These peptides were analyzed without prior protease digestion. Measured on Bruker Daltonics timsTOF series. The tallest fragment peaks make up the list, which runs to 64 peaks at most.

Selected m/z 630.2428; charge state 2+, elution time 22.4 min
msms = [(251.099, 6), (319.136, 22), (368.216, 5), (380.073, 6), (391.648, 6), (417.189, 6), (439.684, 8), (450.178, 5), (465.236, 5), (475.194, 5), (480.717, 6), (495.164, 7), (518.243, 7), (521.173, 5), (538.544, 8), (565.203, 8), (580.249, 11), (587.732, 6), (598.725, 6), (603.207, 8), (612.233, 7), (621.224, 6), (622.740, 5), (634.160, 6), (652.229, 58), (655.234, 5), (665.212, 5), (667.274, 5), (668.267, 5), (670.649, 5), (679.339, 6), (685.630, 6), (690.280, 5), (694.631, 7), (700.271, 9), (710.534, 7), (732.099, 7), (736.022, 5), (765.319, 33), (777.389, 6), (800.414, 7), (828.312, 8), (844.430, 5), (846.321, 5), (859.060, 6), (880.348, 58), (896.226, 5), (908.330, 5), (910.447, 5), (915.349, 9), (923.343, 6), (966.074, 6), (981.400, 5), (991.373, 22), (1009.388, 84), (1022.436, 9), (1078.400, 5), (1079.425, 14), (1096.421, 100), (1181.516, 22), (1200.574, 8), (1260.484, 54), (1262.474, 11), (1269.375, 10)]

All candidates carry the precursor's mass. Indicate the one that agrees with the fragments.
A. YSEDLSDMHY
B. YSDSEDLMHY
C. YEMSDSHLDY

Answer: A (YSEDLSDMHY). The number of matched b and y ions is 11 for A, 6 for B and 2 for C.

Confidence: 0.99
Explained peaks:
y2: 319.14
y3: 450.18
y4: 565.20
y5: 652.23
y6: 765.32
y7: 880.35
y8: 1009.39
y9: 1096.42
b2: 251.10
b4: 495.16
b9: 1078.40
y8-H2O: 991.37
b8-H2O: 923.34
parent-H2O++: 621.22